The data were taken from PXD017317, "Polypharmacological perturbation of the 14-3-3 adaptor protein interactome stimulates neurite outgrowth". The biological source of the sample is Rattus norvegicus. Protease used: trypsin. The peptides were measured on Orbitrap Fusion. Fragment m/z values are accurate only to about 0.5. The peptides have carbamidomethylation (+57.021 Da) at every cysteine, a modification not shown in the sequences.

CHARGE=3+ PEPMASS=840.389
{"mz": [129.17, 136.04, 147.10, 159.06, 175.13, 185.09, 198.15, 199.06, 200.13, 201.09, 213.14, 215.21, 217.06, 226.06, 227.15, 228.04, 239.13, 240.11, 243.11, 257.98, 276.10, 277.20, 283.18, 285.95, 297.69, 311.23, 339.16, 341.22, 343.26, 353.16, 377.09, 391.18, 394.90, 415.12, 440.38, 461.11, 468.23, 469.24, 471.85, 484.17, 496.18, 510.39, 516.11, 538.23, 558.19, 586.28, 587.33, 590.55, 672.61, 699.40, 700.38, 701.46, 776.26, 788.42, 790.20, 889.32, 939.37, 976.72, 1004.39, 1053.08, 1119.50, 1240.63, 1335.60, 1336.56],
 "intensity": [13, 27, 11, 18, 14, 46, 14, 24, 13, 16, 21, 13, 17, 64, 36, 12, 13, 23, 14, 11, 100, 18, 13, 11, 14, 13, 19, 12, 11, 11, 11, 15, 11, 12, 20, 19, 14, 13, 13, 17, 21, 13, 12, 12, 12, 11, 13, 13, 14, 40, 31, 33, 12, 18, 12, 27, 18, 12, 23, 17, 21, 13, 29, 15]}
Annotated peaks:
ion	m/z
y2	276.10
b6-H2O	699.40
y5	701.46
y11	1335.60
y7	889.32
Imm-Y	136.04
y8	1004.39
b2-NH3	240.11
y9	1119.50
y6	788.42
y11 iso1	1336.56
y3	391.18
y1	175.13
b2++	129.17
b8++	471.85
b3-NH3	311.23
b2-H2O	239.13
b5-NH3	587.33
y4	538.23
y6++	394.90
b5-H2O	586.28
Proposed peptide: QKAEFIPQLESEDDTSYFDTR
Confidence: confident, 99%
Modifications: none; Elemental formula: C110H163N27O41; Explained intensity: 39%; Cleavages seen: 12 of 20